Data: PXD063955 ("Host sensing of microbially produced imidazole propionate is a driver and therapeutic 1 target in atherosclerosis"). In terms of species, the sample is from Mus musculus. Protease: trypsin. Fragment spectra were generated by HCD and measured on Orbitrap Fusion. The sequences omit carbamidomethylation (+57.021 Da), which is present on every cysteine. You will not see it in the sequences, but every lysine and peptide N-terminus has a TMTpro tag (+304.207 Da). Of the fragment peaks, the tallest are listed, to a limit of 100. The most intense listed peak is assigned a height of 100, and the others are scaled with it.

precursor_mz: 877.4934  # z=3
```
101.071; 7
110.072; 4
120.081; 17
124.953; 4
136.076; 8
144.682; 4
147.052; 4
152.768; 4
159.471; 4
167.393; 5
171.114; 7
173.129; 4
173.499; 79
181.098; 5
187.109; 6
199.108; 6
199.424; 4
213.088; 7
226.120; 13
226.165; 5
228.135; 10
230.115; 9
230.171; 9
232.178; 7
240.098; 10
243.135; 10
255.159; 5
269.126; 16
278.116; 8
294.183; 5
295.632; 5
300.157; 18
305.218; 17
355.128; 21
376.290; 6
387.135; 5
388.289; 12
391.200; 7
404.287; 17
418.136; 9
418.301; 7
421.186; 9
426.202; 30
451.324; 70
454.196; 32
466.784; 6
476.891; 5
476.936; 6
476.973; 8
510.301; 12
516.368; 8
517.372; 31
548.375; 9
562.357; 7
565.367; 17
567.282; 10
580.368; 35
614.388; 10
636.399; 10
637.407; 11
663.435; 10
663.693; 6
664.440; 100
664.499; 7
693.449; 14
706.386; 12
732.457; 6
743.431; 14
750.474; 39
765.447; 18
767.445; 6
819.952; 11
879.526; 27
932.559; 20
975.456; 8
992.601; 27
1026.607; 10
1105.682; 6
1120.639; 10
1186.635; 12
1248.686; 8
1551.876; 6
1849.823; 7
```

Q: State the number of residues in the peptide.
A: 18 residues.

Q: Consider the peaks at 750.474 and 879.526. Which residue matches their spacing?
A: Between the peaks lies a gap of 129.052, matching glutamate (E), for which the residue mass is 129.043.

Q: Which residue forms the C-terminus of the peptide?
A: That is lysine (K).

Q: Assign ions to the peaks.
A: b3 (664.440); y1 (451.324); y4 (750.474); y2 (580.368); b2 (517.372); y6 (992.601); y5 (879.526); b6 (932.559); internal LEG (300.157); cleaved tag (305.218); b1 (404.287); F immonium (120.081); internal PGN (269.126); y3 (693.449); b8 (1120.639); internal NI (228.135); internal LE (243.135); internal TQ (230.115); internal YN (278.116); Y immonium (136.076); internal YNI (391.200); internal GL (171.114); Q immonium (101.071); y2-H2O (562.357); y7 (1105.682); y4-H2O (732.457); a1 (376.290); y1++ (226.165)

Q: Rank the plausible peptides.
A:
* VLFPGNSTQYNILEGLEK [0.99]